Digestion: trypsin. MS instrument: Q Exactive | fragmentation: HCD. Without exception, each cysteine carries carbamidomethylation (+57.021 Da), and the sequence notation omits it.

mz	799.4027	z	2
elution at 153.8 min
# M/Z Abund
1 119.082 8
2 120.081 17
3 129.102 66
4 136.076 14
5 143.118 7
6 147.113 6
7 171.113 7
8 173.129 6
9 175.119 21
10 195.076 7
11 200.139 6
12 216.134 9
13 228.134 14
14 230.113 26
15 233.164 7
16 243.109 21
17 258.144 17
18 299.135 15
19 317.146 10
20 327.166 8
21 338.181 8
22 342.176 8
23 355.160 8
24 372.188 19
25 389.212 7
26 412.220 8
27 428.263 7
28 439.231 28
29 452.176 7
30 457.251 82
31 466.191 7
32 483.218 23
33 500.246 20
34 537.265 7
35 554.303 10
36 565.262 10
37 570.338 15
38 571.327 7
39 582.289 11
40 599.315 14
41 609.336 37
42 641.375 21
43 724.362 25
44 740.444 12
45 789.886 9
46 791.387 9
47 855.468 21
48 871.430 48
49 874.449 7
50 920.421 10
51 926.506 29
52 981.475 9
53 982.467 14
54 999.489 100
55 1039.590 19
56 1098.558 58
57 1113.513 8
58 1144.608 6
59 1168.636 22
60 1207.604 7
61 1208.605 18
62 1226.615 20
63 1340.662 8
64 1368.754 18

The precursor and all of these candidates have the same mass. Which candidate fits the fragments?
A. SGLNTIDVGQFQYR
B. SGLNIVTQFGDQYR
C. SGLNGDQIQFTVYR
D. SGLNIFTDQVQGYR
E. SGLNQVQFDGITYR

The answer is SGLNQVQFDGITYR, option E.

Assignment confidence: 99%
Fragment annotation:
mz,ion
999.49,y8
1098.56,y9
871.43,y7
609.34,y5
439.23,y3
724.36,y6
483.22,b5-NH3
175.12,y1
243.11,int. NQ
1226.62,y10
500.25,b5
372.19,b4
1208.61,y10-H2O
258.14,b3
120.08,imm. F
982.47,y8-NH3
228.13,int. LN
136.08,imm. Y
599.32,b6
582.29,b6-NH3
981.48,y8-H2O
1340.66,y11
342.18,int. NQV
338.18,y2
355.16,b4-NH3
874.45,b8
171.11,int. GL
143.12,int. GL-CO
200.14,int. LN-CO